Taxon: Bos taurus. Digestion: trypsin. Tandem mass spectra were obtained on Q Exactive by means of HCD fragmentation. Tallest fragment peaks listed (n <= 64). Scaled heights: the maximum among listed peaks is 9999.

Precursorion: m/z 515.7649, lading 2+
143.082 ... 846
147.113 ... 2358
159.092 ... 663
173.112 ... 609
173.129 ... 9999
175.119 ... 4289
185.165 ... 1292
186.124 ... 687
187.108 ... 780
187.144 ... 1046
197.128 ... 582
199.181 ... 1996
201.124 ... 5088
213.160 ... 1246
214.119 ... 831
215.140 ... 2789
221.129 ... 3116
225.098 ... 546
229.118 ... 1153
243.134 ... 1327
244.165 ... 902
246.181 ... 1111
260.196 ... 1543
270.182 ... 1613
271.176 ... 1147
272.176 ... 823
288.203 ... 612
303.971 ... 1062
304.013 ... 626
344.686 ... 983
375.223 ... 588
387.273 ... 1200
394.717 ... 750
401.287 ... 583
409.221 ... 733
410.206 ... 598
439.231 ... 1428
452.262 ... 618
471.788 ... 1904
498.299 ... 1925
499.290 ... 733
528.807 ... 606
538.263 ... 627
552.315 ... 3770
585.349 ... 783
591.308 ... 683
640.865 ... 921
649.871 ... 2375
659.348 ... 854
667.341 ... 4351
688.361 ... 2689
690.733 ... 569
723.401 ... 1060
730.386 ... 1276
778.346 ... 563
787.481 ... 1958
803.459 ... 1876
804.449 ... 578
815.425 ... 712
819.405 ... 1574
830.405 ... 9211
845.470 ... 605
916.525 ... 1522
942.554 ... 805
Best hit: SLYDLYTR
How sure: 99%
Mods: none | Calculated mass: 1029.5131 Da | Precursor mass error: +2.1 ppm | Intensity explained: 37% | Cleavages seen: 5 of 7 | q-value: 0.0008 | Measured neutral mass: 1029.515 Da
Identified fragments:
  175.12 y1
  439.23 y3
  552.32 y4
  667.34 y5
  830.41 y6
  201.12 b2
  173.13 a2